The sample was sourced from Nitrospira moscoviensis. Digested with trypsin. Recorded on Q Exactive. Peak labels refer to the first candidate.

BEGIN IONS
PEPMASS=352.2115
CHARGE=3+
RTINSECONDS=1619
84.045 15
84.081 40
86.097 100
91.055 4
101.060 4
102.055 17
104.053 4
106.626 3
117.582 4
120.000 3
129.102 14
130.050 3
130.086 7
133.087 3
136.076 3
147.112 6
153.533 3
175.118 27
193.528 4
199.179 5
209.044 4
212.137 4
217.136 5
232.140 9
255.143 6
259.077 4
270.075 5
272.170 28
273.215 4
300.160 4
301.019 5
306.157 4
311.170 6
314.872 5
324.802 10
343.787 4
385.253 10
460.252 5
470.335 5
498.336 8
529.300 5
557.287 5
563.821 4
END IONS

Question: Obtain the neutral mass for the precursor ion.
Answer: 1053.613 Da, the result of (m/z minus 1.00728) times 3.

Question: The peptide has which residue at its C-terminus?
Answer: Arginine, written R.

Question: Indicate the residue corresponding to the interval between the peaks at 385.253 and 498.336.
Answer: The gap is 113.083, which matches leucine or isoleucine (L/I), residue mass 113.084.

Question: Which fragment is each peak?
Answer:
84.045  immonium E-18
84.081  immonium K-17
86.097  immonium L/I
102.055  immonium E
175.118  y1
255.143  y2-17
272.170  y2
311.170  b3-18
385.253  y3
498.336  y4
557.287  b5

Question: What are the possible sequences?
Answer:
1) KAEVEILPR (almost certain)

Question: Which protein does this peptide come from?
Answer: Putative Sugar nucleotidyltransferase (NITMOv2_0604, A0A0K2G7Y4), residues 230 to 238.

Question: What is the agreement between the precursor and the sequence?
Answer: -5.3 ppm, based on a calculated m/z of 352.2134.

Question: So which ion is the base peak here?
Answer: The peak at m/z 86.097 belongs to immonium L/I, i.e. the immonium ion of leucine or isoleucine.